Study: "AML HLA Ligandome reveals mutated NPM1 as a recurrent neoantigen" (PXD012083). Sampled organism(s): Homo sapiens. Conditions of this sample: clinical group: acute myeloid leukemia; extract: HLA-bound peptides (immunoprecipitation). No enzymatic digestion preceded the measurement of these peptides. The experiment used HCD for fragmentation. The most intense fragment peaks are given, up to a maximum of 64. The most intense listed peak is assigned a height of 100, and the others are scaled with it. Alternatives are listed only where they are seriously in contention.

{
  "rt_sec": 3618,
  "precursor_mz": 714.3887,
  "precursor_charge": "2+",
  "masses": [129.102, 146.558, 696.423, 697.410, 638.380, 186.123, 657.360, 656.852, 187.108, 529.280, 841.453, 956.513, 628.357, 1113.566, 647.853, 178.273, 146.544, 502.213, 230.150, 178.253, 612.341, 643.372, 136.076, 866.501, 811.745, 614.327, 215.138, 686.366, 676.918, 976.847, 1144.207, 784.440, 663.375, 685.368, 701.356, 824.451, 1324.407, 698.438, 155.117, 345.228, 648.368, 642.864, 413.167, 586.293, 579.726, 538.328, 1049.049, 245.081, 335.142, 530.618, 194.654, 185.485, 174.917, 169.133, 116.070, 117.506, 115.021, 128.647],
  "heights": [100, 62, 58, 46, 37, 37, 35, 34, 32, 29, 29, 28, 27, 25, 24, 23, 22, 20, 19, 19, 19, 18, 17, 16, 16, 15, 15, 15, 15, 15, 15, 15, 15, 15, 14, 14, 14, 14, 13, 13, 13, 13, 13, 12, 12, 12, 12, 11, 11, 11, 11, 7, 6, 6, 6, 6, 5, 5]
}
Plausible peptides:
* (ac)-MLGKGVVGGGGGTKAP: 99%
Molecular formula: C61H106N18O19S | Calculated mass: 1426.7602 Da | Mass error: +1.8 ppm | Protein match: Myotubularin-related protein 12 (MTMR12, Q9C0I1) | Taxon: Homo sapiens | Residues the ladder does not order: M1-K4, G10-T13
Assigned peaks:
mz,ion
657.36,b15++ 13C
656.85,b15++
187.11,y2
529.28,b5
841.45,b9
956.51,y12
628.36,b6
1113.57,b13
647.85,b15-H2O++
612.34,b14-H2O++
784.44,b8
701.36,y9
116.07,y1